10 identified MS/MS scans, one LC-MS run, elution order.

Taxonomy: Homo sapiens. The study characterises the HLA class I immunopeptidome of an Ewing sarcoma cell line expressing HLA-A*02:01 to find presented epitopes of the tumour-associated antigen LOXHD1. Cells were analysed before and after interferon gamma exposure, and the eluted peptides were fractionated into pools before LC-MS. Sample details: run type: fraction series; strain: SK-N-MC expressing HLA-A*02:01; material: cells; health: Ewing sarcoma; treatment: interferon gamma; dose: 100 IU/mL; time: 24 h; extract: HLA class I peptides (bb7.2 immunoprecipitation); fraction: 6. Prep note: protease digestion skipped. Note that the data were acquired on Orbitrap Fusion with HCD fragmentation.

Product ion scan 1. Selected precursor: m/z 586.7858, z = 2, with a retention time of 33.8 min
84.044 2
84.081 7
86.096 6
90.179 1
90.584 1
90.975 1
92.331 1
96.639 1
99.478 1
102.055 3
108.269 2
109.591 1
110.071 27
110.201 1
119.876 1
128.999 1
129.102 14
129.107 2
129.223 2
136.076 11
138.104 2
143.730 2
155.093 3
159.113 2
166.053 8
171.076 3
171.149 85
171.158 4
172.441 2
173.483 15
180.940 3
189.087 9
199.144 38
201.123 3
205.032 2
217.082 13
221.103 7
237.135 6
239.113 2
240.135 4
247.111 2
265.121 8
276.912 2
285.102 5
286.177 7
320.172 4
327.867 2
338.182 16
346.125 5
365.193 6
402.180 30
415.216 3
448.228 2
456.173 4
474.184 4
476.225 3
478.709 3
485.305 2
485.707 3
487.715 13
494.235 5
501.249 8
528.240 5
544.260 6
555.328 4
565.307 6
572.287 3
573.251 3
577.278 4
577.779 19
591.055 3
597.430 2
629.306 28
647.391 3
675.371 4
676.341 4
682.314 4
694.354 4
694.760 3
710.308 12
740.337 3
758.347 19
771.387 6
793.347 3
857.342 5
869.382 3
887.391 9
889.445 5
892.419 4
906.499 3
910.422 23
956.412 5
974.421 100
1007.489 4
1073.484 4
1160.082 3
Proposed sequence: VVSEEGAVHM[Oxidation]V (confidence 99%)
PTMs: oxidation on M10; Matched intensity: 71%; Bond coverage: 10 of 10; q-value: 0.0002; Protein's organism: Homo sapiens; Neutral mass: 1171.557 Da
Peak identities: Imm-E-H2O (84.044), Imm-E (102.055), Imm-H (110.071), a2 (171.149), int SE-CO (189.087), b2 (199.144), y2-CH4SO (201.123), int SE (217.082), int VH (237.135), y2-H2O (247.111), y2 (265.121), int HM[Oxidation] (285.102), b3 (286.177), y3-CH4SO (338.182), int SEE (346.125), int GAVH (365.193), y3 (402.180), b4 (415.216), y9-H2O++ (478.709), y9++ (487.715), y4 (501.249), b10++ (528.240), b5 (544.260), y6-CH4SO (565.307), y5 (572.287), p-H2O++ (577.779), y6 (629.306), y7-CH4SO (694.354), y7-H2O (740.337), y7 (758.347), b8 (771.387), y8-H2O (869.382), y8 (887.391), y9-CH4SO (910.422), y9-H2O (956.412), y9 (974.421), y10 (1073.484)

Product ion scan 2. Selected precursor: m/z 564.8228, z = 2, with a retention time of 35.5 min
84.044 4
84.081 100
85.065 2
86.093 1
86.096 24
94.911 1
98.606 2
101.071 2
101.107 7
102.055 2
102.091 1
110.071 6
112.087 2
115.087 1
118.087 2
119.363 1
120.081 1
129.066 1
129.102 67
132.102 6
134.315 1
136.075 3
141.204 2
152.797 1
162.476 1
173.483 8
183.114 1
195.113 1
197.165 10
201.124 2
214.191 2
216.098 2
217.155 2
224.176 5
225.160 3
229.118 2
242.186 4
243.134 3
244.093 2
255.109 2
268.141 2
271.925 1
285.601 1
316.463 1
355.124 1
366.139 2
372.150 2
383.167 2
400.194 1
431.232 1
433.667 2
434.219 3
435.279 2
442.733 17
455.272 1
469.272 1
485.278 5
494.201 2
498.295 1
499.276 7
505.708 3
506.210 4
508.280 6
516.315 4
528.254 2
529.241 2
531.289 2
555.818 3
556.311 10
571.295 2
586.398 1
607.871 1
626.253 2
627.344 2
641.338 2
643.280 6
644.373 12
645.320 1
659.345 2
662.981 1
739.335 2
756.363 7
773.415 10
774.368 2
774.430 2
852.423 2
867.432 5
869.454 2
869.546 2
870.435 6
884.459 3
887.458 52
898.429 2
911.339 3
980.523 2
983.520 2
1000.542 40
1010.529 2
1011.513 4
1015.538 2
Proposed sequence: KLNEQRDIL (confidence 99%)
PTMs: none; Matched intensity: 62%; Bond coverage: 7 of 8; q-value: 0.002; Protein's organism: Homo sapiens; Neutral mass: 1127.631 Da
Peak identities: Imm-E-H2O (84.044), Imm-K-NH3 (84.081), Imm-L/I (86.096), Imm-Q (101.071), a1 (101.107), Imm-E (102.055), Imm-R-NH3 (112.087), y1 (132.102), int DI-CO (201.124), a2 (214.191), int NE-CO (216.098), b2-H2O (224.176), b2-NH3 (225.160), int DI (229.118), b2 (242.186), int NE (244.093), int NEQ (372.150), int QRD (400.194), b7-NH3++ (434.219), b7++ (442.733), b8++ (499.276), y4 (516.315), int NEQR (528.254), int EQRD (529.241), p-H2O++ (555.818), p-NH3++ (556.311), y5-NH3 (627.344), y5 (644.373), y6 (773.415), b7-NH3 (867.432), y7-H2O (869.454), y7-NH3 (870.435), b7 (884.459), y7 (887.458), b8-NH3 (980.523), y8-NH3 (983.520), y8 (1000.542)

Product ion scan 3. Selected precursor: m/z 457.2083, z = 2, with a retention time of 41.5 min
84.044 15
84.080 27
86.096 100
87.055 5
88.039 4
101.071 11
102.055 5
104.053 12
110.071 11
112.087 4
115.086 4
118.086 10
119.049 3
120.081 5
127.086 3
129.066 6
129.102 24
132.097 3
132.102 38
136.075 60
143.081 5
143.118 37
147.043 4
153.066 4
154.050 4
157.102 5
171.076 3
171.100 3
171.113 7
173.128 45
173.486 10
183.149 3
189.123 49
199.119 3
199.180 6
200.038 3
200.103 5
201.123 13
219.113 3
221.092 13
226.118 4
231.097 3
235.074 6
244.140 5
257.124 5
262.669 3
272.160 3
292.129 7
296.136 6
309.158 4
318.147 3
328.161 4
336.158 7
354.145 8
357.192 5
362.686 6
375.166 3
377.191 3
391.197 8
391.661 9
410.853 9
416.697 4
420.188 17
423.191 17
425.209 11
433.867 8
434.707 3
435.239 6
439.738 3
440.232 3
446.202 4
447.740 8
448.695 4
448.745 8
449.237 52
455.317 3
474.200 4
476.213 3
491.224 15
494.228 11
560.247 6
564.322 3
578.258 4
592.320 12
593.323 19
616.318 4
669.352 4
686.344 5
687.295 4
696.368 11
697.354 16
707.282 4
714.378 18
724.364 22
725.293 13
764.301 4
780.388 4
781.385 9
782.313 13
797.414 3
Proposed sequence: YGAQASM[Oxidation]GL (confidence 99%)
PTMs: oxidation on M7; Matched intensity: 45%; Bond coverage: 7 of 8; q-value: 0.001; Protein's organism: Homo sapiens; Neutral mass: 912.402 Da
Peak identities: Imm-Q-NH3 (84.044), Imm-L/I (86.096), Imm-Q (101.071), Imm-M (104.053), y1 (132.102), Imm-Y (136.075), y2-H2O (171.113), y2 (189.123), b2 (221.092), int GAQ (257.124), y3-CH4SO (272.160), b3 (292.129), y3-H2O (318.147), int GAQA (328.161), y3 (336.158), b4 (420.188), y4 (423.191), p-CH4SO++ (425.209), p-NH3++ (448.695), b5-NH3 (474.200), y5-H2O (476.213), b5 (491.224), y5 (494.228), b6-H2O (560.247), b6 (578.258), y8-CH4SO (686.344), b7-H2O (707.282), b7 (725.293), b8-H2O (764.301), b8 (782.313)

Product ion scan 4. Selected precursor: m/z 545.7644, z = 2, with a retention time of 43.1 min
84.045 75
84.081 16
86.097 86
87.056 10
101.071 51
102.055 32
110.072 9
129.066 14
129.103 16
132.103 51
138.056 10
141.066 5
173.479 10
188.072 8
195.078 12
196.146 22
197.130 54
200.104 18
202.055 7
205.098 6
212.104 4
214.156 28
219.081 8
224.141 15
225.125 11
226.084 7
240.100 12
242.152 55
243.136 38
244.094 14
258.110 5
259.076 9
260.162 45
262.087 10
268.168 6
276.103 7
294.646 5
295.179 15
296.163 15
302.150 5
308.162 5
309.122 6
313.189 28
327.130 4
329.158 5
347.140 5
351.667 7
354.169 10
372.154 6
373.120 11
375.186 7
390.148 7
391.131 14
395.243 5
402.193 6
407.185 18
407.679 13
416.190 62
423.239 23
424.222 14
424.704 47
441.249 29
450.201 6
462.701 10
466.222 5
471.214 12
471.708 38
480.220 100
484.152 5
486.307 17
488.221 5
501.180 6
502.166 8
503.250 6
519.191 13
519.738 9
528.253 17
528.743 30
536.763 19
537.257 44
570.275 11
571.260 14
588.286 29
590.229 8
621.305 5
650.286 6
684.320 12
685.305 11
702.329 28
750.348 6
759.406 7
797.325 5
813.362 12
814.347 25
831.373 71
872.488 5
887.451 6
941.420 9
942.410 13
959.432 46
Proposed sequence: QLAQM[Oxidation]NEQL (confidence 99%)
PTMs: oxidation on M5; Matched intensity: 60%; Bond coverage: 7 of 8; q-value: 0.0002; Protein's organism: Homo sapiens; Neutral mass: 1089.514 Da
Peak identities: Imm-E-H2O (84.045), Imm-L/I (86.097), Imm-N (87.056), a1 (101.071), Imm-E (102.055), y1 (132.103), int AQ (200.104), a2 (214.156), b2-H2O (224.141), b2-NH3 (225.125), int NE-H2O (226.084), int EQ-H2O (240.100), b2 (242.152), y2-NH3 (243.136), int NE (244.094), int EQ (258.110), y2 (260.162), int M[Oxidation]N (262.087), int QM[Oxidation] (276.103), b3-H2O (295.179), b3-NH3 (296.163), b3 (313.189), int AQM[Oxidation] (347.140), int NEQ (372.154), int M[Oxidation]NE-H2O (373.120), int QM[Oxidation]N (390.148), int M[Oxidation]NE (391.131), b4-H2O (423.239), b4-NH3 (424.222), b4 (441.249), y4 (503.250), int QM[Oxidation]NE (519.191), p-H2O++ (536.763), p-NH3++ (537.257), b5-H2O (570.275), b5-NH3 (571.260), b5 (588.286), y5 (650.286), b6-H2O (684.320), b6-NH3 (685.305), b6 (702.329), b7-H2O (813.362), b7-NH3 (814.347), b7 (831.373), b8-H2O (941.420), b8-NH3 (942.410), b8 (959.432)

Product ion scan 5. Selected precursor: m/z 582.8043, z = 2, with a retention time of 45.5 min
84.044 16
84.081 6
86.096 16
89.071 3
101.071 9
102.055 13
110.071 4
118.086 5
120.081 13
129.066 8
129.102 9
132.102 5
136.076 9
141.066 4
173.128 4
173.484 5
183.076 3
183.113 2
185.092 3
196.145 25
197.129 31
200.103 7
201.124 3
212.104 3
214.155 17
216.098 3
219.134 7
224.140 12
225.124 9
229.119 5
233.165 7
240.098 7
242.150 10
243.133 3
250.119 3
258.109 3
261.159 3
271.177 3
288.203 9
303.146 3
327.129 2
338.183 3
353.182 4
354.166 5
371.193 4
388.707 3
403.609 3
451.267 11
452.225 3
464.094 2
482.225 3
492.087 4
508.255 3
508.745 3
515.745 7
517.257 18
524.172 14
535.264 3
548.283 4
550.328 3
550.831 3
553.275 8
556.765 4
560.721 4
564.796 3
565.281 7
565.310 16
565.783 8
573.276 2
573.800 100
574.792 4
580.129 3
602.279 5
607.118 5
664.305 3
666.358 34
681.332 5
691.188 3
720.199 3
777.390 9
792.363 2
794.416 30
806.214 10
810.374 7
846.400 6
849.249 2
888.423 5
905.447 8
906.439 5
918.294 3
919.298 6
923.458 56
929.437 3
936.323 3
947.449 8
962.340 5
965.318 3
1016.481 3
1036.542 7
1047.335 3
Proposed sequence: QLEQTNYRL (confidence 99%)
PTMs: none; Matched intensity: 58%; Bond coverage: 8 of 8; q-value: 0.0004; Protein's organism: Homo sapiens; Neutral mass: 1163.594 Da
Peak identities: Imm-E-H2O (84.044), Imm-L/I (86.096), a1 (101.071), Imm-E (102.055), y1 (132.102), Imm-Y (136.076), a2 (214.155), int TN (216.098), b2-H2O (224.140), b2-NH3 (225.124), int EQ-H2O (240.098), b2 (242.150), int LE (243.133), int EQ (258.109), y2-NH3 (271.177), y2 (288.203), b3-H2O (353.182), b3-NH3 (354.166), b3 (371.193), y6-H2O++ (388.707), y3 (451.267), b4-NH3 (482.225), b8-H2O++ (508.255), b8-NH3++ (508.745), b8++ (517.257), int TNYR (535.264), y4-NH3 (548.283), y4 (565.310), p-H2O++ (573.800), y5 (666.358), y6-NH3 (777.390), y6 (794.416), y7-H2O (905.447), y7-NH3 (906.439), y7 (923.458), b8-NH3 (1016.481), y8 (1036.542)

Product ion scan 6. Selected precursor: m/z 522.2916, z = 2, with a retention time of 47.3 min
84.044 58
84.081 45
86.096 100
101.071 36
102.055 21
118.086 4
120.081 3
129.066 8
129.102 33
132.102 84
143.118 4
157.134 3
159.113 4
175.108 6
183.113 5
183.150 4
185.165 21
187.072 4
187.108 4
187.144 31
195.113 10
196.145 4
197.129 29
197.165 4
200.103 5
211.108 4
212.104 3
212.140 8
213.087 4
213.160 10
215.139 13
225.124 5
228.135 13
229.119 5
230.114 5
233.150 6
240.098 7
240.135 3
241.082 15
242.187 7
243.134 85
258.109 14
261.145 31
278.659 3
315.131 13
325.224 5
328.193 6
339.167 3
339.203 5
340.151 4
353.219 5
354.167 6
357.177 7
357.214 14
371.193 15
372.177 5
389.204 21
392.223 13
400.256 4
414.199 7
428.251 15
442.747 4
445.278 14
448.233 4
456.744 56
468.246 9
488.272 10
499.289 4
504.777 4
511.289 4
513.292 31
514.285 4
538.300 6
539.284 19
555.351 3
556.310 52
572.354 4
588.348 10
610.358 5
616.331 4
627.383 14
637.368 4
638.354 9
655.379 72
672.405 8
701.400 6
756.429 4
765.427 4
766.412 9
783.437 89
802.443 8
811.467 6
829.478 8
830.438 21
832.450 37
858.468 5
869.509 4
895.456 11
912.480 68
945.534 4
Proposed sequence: KLDAQVQEL (confidence 99%)
PTMs: none; Matched intensity: 72%; Bond coverage: 7 of 8; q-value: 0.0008; Protein's organism: Homo sapiens; Neutral mass: 1042.569 Da
Peak identities: Imm-E-H2O (84.044), Imm-K-NH3 (84.081), Imm-L/I (86.096), Imm-Q (101.071), Imm-E (102.055), y1 (132.102), int DA (187.072), int AQ (200.103), int QV (228.135), int LD (229.119), int QE-CO (230.114), int QE-H2O (240.098), b2 (242.187), y2-H2O (243.134), int QE (258.109), y2 (261.145), b5++ (278.659), int DAQ (315.131), b6++ (328.193), int VQE-H2O (339.167), b3-H2O (339.203), int VQE (357.177), b3 (357.214), y3-H2O (371.193), y3-NH3 (372.177), y3 (389.204), b7++ (392.223), a4 (400.256), int DAQV (414.199), b4 (428.251), b8-NH3++ (448.233), b8++ (456.744), y4 (488.272), p-H2O++ (513.292), b5-H2O (538.300), b5-NH3 (539.284), b5 (556.310), y5 (616.331), a6 (627.383), b6-H2O (637.368), b6-NH3 (638.354), b6 (655.379), b7-H2O (765.427), b7-NH3 (766.412), b7 (783.437), b8-NH3 (895.456), b8 (912.480)

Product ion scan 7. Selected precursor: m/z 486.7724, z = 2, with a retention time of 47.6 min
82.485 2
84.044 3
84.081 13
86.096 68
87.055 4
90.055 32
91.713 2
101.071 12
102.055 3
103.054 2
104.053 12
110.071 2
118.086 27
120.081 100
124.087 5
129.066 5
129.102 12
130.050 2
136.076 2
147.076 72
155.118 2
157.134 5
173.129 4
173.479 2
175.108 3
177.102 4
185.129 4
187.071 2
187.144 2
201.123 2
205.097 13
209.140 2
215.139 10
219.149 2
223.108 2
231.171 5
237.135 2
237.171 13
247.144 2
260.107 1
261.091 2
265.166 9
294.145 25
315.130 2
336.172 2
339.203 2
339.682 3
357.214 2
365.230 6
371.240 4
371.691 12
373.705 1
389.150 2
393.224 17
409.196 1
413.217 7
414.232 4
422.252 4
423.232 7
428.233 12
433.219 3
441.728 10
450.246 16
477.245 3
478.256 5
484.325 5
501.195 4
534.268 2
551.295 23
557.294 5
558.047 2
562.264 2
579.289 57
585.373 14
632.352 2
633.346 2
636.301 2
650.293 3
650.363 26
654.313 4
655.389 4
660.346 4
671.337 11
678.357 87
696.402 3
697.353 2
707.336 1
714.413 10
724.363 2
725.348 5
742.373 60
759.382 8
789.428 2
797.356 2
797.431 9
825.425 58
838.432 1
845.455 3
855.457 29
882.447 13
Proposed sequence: KLDAENAIV (confidence 99%)
PTMs: none; Matched intensity: 25%; Bond coverage: 5 of 8; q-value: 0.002; Protein's organism: Homo sapiens; Neutral mass: 971.530 Da
Peak identities: Imm-E-H2O (84.044), Imm-K-NH3 (84.081), Imm-L/I (86.096), Imm-N (87.055), Imm-E (102.055), y1 (118.086), y2 (231.171), int AEN (315.130), b6++ (336.172), b3-H2O (339.203), b3 (357.214), b7++ (371.691), b8++ (428.233), p-NH3++ (478.256), b5 (557.294), b6-NH3 (654.313), b6 (671.337), b7-H2O (724.363), b7-NH3 (725.348), b7 (742.373), b8-NH3 (838.432), b8 (855.457)

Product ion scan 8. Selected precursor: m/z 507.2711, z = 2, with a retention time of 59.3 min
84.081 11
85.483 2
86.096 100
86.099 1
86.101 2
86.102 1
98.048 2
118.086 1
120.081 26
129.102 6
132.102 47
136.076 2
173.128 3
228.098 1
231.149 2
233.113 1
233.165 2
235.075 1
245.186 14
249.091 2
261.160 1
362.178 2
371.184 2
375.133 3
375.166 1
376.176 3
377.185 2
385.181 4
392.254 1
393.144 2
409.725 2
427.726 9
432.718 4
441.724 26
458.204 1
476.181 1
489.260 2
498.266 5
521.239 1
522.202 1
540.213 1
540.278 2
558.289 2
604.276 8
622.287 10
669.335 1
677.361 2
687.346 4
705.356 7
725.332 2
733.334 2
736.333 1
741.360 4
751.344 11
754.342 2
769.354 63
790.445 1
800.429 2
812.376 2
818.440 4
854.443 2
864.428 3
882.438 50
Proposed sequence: KTM[Oxidation]SGTFLL (confidence 99%)
PTMs: oxidation on M3; Matched intensity: 86%; Bond coverage: 5 of 8; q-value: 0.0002; Protein's organism: Homo sapiens; Neutral mass: 1012.528 Da
Peak identities: Imm-K-NH3 (84.081), Imm-L/I (86.096), Imm-F (120.081), y1 (132.102), int FL-CO (233.165), int M[Oxidation]S (235.075), y2 (245.186), int TM[Oxidation] (249.091), int FL (261.160), b7-H2O++ (376.176), b3 (377.185), b7++ (385.181), y3 (392.254), int TM[Oxidation]SG (393.144), b8-H2O++ (432.718), b8++ (441.724), p-H2O++ (498.266), b5 (521.239), b6-CH4SO (558.289), b6-H2O (604.276), b6 (622.287), b7-CH4SO (705.356), a7 (741.360), b7-H2O (751.344), b7 (769.354), b8-CH4SO (818.440), a8 (854.443), b8-H2O (864.428), b8 (882.438)

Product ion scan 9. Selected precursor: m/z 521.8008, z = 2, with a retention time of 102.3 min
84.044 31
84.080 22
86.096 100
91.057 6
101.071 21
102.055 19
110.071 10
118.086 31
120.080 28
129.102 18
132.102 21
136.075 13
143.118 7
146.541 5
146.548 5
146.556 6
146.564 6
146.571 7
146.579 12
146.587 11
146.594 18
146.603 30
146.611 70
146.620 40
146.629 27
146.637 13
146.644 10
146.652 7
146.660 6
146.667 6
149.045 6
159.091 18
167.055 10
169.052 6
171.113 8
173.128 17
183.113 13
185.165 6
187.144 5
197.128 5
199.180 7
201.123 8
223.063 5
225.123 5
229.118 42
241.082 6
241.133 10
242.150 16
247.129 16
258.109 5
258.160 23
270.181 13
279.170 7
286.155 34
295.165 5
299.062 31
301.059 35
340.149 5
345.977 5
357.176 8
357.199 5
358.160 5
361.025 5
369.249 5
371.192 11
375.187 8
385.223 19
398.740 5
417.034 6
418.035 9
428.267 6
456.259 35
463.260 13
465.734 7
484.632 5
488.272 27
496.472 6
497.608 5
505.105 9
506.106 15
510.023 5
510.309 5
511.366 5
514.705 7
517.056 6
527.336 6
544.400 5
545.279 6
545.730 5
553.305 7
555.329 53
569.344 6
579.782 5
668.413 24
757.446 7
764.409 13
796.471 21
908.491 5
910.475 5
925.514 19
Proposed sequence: WVVAVLQEV (confidence 98%)
PTMs: none; Matched intensity: 43%; Bond coverage: 7 of 8; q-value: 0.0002; Protein's organism: Homo sapiens; Neutral mass: 1041.587 Da
Peak identities: Imm-E-H2O (84.044), Imm-L/I (86.096), Imm-Q (101.071), Imm-E (102.055), y1 (118.086), Imm-W (159.091), y2-H2O (229.118), y2 (247.129), a2 (258.160), int VVA (270.181), b2 (286.155), y3-H2O (357.176), y3-NH3 (358.160), int VVAV (369.249), int LQE (371.192), y3 (375.187), b3 (385.223), a4 (428.267), b4 (456.259), y4 (488.272), a5 (527.336), b5 (555.329), b6 (668.413), y7 (757.446), b7 (796.471), b8-NH3 (908.491), b8 (925.514)

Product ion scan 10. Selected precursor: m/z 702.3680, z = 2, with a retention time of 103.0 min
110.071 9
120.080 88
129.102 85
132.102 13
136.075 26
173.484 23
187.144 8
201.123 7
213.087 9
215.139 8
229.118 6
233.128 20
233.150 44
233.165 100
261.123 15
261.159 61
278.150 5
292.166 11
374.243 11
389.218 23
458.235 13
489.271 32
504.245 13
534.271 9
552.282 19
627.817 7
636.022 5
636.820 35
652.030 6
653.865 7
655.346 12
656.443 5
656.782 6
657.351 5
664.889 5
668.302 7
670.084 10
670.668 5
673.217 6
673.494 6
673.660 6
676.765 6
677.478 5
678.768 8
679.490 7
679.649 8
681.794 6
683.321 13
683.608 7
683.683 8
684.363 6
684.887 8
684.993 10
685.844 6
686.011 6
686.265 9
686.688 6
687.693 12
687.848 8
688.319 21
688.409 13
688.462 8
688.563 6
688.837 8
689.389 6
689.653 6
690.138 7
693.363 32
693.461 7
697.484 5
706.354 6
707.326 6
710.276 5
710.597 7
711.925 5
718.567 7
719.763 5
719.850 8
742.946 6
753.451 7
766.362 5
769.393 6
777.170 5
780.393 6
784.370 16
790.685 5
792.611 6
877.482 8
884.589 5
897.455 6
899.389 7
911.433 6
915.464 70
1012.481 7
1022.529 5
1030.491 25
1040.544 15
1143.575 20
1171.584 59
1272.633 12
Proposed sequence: FLLDPYKYMTL (confidence 99%)
PTMs: none; Matched intensity: 61%; Bond coverage: 8 of 10; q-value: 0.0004; Protein's organism: Homo sapiens; Neutral mass: 1402.721 Da
Peak identities: Imm-F (120.080), y1 (132.102), Imm-Y (136.075), int LD-CO (201.123), int DP (213.087), y2-H2O (215.139), int LD (229.118), int PY-CO (233.128), y2 (233.150), a2 (233.165), int PY (261.123), b2 (261.159), int YK (292.166), b3 (374.243), int PYK (389.218), y7++ (458.235), b4 (489.271), int DPYK (504.245), int PYKY (552.282), b10-H2O++ (627.817), b10++ (636.820), y5 (655.346), int PYKYM (683.321), p-H2O++ (693.363), int PYKYMT (784.370), b7 (877.482), y7-H2O (897.455), y7 (915.464), y8-H2O (1012.481), b8-H2O (1022.529), y8 (1030.491), b8 (1040.544), y9 (1143.575), b9 (1171.584), b10 (1272.633)